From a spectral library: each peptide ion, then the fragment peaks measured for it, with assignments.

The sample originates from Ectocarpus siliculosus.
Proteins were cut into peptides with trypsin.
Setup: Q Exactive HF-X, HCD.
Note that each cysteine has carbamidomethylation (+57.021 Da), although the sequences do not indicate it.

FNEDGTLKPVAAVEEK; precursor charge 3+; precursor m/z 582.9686
121.085(16)
129.103(84) "y1-H2O"
130.087(11) "y1-NH3"
136.076(7)
147.113(23) "y1"
169.134(17) "internal PV-CO"
197.129(14) "internal PV"
215.113(9)
217.097(37)
234.124(9) "a2"
242.186(13) "internal LK"
244.092(8) "internal NE"
245.093(22) "b2-NH3"
258.145(25) "y2-H2O"
262.118(34) "b2"
268.165(9) "internal PVA"
274.105(8) "internal DGT"
276.156(28) "y2"
339.202(11) "internal PVAA"
374.136(9) "b3-NH3"
385.137(9)
387.187(18) "y3-H2O"
405.200(14) "y3"
421.735(16) "y8++"
438.268(7) "internal PVAAV"
485.782(7) "y9++"
504.266(13) "y4"
575.304(15) "y5"
621.358(18) "y12++"
646.342(41) "y6"
678.870(19) "y13++"
696.359(7)
734.381(7) "y14-H2O++"
734.889(10) "y14-H2O++ M+1"
743.394(32) "y14++"
745.407(13) "y7"
791.907(11) "y15-NH3++"
800.415(32) "y15++"
842.462(100) "y8"
970.555(15) "y9"
P(correct): 99%

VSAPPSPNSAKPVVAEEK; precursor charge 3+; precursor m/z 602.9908
129.103(55) "y1-H2O"
130.087(13) "y1-NH3"
136.076(14)
141.103(17)
143.118(24) "internal VA-CO"
147.113(29) "y1"
159.077(12) "internal SA"
159.113(13) "a2"
169.097(48) "b2-H2O"
171.113(21) "internal VA"
175.120(23)
187.108(13) "b2"
218.150(37)
240.134(25) "b3-H2O"
244.094(17)
244.166(10)
258.147(11) "b3"
276.155(14) "y2"
284.161(10)
333.176(20)
343.236(15)
386.218(10) "y7++"
387.187(12) "y3-H2O"
440.213(10)
451.235(10)
517.281(52) "y15+++"
575.311(12) "y5"
586.312(24)
598.370(27)
634.847(31) "y12++"
678.364(14) "y13++"
699.416(16)
726.890(53) "y14++"
738.348(14)
743.348(10)
771.424(32) "y7"
775.415(100) "y15++"
779.405(13)
807.346(20)
1034.532(12)
P(correct): 99%

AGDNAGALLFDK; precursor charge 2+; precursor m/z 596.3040
84.045(15)
84.081(29) "immonium K-NH3"
86.097(97) "immonium L/I"
101.071(19) "a2"
102.055(13)
110.072(33)
120.081(100) "immonium F"
123.117(31)
129.066(34) "b2"
129.102(52) "y1-H2O"
130.087(15) "y1-NH3"
136.076(69)
141.066(13)
147.113(40) "y1"
158.092(12) "internal NA-CO"
159.091(22)
175.119(29)
186.088(15) "internal NA"
202.108(46)
203.101(12)
230.077(22) "internal DN"
242.150(23) "internal GAL"
244.093(31) "b3"
262.140(41) "y2"
267.149(20)
284.684(13)
313.115(32)
341.109(34) "b4-NH3"
355.235(12) "internal GALL"
358.135(16) "b4"
384.151(29)
409.208(54) "y3"
412.146(15) "b5-NH3"
429.172(17) "b5"
485.289(13)
522.291(33) "y4"
635.379(27) "y5"
706.419(13) "y6"
763.435(79) "y7"
834.472(25) "y8"
P(correct): 99%

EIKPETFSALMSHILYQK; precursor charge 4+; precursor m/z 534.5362
147.113(43) "y1"
157.134(32) "internal AL-CO"
159.076(37) "internal SA"
169.133(22)
185.128(24) "internal AL"
197.128(39)
202.107(52)
215.139(43) "a2"
217.137(22)
221.128(23)
225.098(21) "internal SH"
227.102(31) "internal PE"
258.144(42) "y2-NH3"
272.160(45) "internal SAL"
275.171(26) "y2"
284.683(23)
292.129(21) "internal YQ"
328.149(33) "internal PET"
401.234(32) "y6++"
438.234(77) "y3"
444.749(31) "y7++"
450.272(24) "b4-H2O"
456.245(24) "internal KPET"
469.221(22) "internal LMSH"
510.270(59) "y8++"
551.319(71) "y4"
566.812(73) "y9++"
567.306(39)
579.313(68) "b5-H2O"
582.308(33)
602.330(59) "y10++"
645.846(82) "y11++"
662.350(97)
664.404(40) "y5"
680.360(100) "b6-H2O"
698.374(24) "b6"
801.463(40) "y6"
853.449(23)
888.492(86) "y7"
1019.532(61) "y8"
P(correct): 99%